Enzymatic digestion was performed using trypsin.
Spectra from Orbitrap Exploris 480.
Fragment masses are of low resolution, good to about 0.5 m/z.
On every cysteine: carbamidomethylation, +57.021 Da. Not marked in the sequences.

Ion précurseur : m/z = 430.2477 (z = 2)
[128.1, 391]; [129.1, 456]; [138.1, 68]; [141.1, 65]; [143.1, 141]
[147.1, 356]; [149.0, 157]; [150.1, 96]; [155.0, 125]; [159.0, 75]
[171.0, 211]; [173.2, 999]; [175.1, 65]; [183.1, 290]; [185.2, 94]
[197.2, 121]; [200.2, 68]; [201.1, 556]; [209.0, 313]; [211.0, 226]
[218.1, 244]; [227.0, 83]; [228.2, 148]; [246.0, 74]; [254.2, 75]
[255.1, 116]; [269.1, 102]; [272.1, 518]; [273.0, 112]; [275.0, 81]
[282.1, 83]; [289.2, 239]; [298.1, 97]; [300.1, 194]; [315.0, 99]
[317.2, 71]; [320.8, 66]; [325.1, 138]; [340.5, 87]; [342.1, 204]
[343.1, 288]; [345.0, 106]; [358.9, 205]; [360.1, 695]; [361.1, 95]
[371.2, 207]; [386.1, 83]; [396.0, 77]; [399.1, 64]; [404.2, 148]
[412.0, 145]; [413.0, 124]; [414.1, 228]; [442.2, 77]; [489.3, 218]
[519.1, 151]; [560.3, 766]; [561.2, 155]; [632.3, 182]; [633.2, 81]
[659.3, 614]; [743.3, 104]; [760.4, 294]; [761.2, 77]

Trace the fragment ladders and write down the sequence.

Precursor m/z = 430.2477, charge = 2+, neutral mass = 858.481 Da.

y ions read from the C-terminal end; the starting point is water plus a proton (19.018):
y1 147.1: +128.1 = K/Q
y2 218.1: +71.0 = A
y3 289.2: +71.1 = A
y4 360.1: +70.9 = A
y5 489.3: +129.2 = E
y6 560.3: +71.0 = A
y7 659.3: +99.0 = V
y8 760.4: +101.1 = T
Difference between MH+ and the last y ion: 99.1 = V

b series, read from the N-terminus, beginning at a proton (1.007):
b2 201.1: +200.1 = a gap that could be A + E, or L/I + S, or T + V
b3 300.1: +99.0 = V
b4 371.2: +71.1 = A

The spectrum matches VTVAEAAAK, whose calculated mass is 858.481 Da. Caveat: nothing in these steps tells K from Q.

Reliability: almost certain
Peak identities: 129.1 = y1-H2O | 147.1 = y1 | 173.2 = a2 | 183.1 = b2-H2O | 200.2 = y2-H2O | 201.1 = b2 | 218.1 = y2 | 272.1 = a3 | 282.1 = b3-H2O | 289.2 = y3 | 300.1 = b3 | 360.1 = y4 | 361.1 = y4 isotope | 371.2 = b4 | 489.3 = y5 | 560.3 = y6 | 561.2 = y6 isotope | 659.3 = y7 | 760.4 = y8 | 761.2 = y8 isotope